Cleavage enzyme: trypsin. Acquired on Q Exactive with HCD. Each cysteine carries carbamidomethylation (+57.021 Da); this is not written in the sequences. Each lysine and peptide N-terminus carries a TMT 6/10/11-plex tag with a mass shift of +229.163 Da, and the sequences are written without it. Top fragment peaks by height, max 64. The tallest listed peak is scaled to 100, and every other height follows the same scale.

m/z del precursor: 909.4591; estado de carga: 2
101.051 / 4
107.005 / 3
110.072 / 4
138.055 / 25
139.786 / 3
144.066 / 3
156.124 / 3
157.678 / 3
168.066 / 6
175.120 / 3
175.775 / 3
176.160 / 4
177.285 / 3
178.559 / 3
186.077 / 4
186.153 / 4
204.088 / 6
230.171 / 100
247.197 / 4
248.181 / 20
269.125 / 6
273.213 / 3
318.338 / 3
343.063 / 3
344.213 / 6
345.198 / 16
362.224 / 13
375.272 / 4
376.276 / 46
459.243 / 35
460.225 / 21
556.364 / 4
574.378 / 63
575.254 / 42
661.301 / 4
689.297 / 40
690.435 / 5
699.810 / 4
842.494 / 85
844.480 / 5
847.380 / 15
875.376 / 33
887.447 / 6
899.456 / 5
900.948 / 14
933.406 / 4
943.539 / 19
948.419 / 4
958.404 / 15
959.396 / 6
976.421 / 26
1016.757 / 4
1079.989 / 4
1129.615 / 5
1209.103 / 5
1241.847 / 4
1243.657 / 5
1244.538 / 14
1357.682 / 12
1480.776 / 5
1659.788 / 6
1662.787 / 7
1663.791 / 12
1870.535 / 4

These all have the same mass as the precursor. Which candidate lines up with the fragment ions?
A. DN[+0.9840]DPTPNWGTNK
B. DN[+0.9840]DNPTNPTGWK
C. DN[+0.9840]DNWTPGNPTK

Answer: C, DN[+0.9840]DNWTPGNPTK.

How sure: 98%
Peak identities:
376.276,y1
574.378,y3
842.494,y6
943.539,y7
1129.615,y8
1243.657,y9
345.198,b1
460.225,b2
575.254,b3
689.297,b4
875.376,b5
976.421,b6
1244.538,b9
556.364,y3-H2O
958.404,b6-H2O
959.396,b6-NH3
661.301,a4
847.380,a5
900.948,p-NH3 2+
269.125,internal PGN
230.171,intact tag